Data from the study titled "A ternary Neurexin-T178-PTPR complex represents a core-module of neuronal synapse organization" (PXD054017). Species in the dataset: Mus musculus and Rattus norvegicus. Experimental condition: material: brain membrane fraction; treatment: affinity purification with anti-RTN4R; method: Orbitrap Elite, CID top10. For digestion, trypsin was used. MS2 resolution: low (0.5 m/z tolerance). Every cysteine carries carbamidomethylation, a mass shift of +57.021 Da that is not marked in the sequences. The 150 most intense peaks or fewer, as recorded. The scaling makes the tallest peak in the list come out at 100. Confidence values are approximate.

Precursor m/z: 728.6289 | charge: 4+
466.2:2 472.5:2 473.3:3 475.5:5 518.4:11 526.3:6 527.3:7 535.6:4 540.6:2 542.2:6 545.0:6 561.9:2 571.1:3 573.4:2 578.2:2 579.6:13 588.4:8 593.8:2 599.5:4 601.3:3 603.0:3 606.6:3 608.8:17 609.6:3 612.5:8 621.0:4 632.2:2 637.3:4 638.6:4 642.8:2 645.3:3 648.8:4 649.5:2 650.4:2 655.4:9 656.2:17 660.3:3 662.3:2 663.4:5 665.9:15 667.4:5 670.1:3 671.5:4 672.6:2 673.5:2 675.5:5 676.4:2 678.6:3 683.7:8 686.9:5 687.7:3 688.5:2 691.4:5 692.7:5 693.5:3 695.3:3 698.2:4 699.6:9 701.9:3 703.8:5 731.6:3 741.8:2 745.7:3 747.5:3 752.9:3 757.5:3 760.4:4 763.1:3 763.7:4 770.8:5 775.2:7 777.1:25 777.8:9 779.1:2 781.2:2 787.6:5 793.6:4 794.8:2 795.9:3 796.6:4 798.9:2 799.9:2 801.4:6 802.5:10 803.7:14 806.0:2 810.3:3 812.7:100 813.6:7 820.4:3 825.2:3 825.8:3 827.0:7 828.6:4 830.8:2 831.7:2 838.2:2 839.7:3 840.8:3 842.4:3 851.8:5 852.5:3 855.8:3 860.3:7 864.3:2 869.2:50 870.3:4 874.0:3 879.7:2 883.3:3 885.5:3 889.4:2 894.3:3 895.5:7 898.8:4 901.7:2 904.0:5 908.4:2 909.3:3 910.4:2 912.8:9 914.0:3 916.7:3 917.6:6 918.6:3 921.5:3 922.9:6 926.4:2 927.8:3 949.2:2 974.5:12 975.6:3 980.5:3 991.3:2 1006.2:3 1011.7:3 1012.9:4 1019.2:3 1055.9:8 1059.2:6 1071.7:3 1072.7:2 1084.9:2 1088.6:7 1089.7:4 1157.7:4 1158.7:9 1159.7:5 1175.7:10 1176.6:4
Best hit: KQEIIKVTEQLIEAISNGDFES(fo)YTK (confidence 0.55) / KQEIIKVTEQLIEAISNGDFESYT(fo)K (confidence 0.35)
Precursor neutral mass: 2910.486 Da
Annotation (first sequence):
b13+++ 518.4
b16+++ 608.8
b5+ 612.5
y5+ 655.4
b11++ 656.2
b18+++ 665.9
b13++ 777.1
y6+ 802.5
b14-H2O++ 803.7
b14++ 812.7
b15++ 869.2
b16++ 912.8
y8+ 974.5
y8+ isotope 975.6
b19++ 1055.9
y10+ 1175.7
y10+ isotope 1176.6